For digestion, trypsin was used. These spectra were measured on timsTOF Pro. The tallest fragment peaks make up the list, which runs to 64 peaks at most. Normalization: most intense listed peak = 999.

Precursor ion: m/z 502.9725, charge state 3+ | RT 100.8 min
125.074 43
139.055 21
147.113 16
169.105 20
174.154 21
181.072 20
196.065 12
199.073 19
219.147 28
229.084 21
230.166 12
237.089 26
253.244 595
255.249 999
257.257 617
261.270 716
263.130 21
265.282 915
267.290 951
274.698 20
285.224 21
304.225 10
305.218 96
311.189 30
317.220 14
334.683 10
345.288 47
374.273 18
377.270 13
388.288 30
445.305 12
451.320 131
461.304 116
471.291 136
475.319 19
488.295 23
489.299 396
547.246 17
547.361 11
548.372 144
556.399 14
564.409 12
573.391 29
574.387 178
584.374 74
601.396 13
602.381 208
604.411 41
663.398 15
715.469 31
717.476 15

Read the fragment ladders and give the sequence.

Taking the precursor at m/z 502.9725 with its charge of 3+, we get a neutral mass of 1505.896 Da.

Reading from the C-terminal end, the y series starts at water plus a proton (19.018):
y1 451.320: +432.302 = K(+304.21)
y2 548.372: +97.052 = P
y3 663.398: +115.026 = D
Going from the last y ion to the whole peptide (MH+): 843.50 = residues not identified by this step

The b series is read from the N-terminus and starts from a proton (1.007):
b2 489.299: +488.292 = a gap consistent with P + S, after taking off the terminal +304.21
b3 602.381: +113.082 = L/I
b4 715.469: +113.088 = L/I

Between the cleavages of b 715.469 and y 663.398, by the precursor mass: 129.04 = E

These singly charged ions give only part of the sequence: [488.292 Da]LLEDPK[TMTpro]. L is written for L/I.

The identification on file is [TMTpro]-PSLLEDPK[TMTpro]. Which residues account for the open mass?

488.292 = [TMTpro]-PS (calculated 488.292)
Its calculated mass is 1505.895 Da, and the precursor gives 1505.896.

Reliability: 99%
Peak assignments: 489.299 b2, 602.381 b3, 574.387 a3, 548.372 y2, 471.291 b2-H2O, 451.320 y1, 461.304 a2, 584.374 b3-H2O, 715.469 b4, 374.273 a1, 663.398 y3